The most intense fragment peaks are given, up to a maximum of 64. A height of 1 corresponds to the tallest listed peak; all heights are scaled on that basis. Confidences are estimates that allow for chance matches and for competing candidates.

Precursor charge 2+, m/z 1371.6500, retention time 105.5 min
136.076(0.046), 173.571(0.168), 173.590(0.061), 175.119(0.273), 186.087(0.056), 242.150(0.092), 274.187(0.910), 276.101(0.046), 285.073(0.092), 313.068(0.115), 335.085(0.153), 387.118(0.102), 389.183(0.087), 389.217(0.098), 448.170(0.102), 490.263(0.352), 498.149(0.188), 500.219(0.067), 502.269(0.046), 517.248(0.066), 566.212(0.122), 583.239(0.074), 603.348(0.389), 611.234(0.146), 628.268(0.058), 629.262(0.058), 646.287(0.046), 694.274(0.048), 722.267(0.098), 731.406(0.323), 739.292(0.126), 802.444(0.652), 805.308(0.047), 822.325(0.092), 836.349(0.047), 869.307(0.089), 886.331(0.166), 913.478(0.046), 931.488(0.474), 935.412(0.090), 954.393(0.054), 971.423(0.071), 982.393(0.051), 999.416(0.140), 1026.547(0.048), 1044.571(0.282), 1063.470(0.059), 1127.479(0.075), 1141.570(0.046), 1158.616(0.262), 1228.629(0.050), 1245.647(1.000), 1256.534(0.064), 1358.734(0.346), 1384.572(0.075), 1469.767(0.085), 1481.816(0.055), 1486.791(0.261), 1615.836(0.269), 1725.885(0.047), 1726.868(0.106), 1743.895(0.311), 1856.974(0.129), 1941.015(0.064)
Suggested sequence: YC[Methylthio]GQLQM[Oxidation]IQEQISNLEAQITDVR
Chance of being right: 99%
Modified residues: methylthio (MMTS) blocking on C2 and oxidation on M7
Monoisotopic mass: 2741.2823 Da
Mass error: +1.2 ppm
Intensity explained: 88%
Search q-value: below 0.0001
Precursor neutral mass: 2741.285 Da
Explained peaks:
- y11, 1245.65
- y2, 274.19
- y7, 802.44
- y8, 931.49
- y5, 603.35
- y4, 490.26
- y12, 1358.73
- y6, 731.41
- y15, 1743.90
- y9, 1044.57
- y1, 175.12
- y14, 1615.84
- y10, 1158.62
- y13, 1486.79
- b4, 498.15
- b7, 886.33
- internal C[Methylthio]GQ, 335.09
- b5, 611.23
- b8, 999.42
- y16, 1856.97
- b6, 739.29
- b2, 313.07
- y15-NH3, 1726.87
- internal C[Methylthio]GQL, 448.17
- y3, 389.22
- b6-NH3, 722.27
- a2, 285.07
- internal QL, 242.15
- b7-CH4SO, 822.33
- b8-CH4SO, 935.41
- b7-NH3, 869.31
- y13-NH3, 1469.77
- b11, 1384.57
- b9, 1127.48
- a5, 583.24
- a8, 971.42
- internal QLQM[Oxidation], 517.25
- b9-CH4SO, 1063.47
- internal GQ, 186.09
- b8-NH3, 982.39
- y11-NH3, 1228.63
- y15-H2O, 1725.89
- y8-H2O, 913.48
- imm. Y, 136.08
- internal QM[Oxidation], 276.10
- internal LQM[Oxidation]I, 502.27

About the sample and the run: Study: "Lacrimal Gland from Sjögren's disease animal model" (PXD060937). The biological source of the sample is Mus musculus. Experimental condition: material: lacrimal gland; strain: NOR/LtJ (NOD-derived); health: Sjögren's disease model (dry eye); time: 38 weeks of age; extract: urea lysate, S-Trap tryptic digest. Proteins were proteolysed with trypsin. Instrument: Orbitrap Fusion ETD; fragmentation: HCD.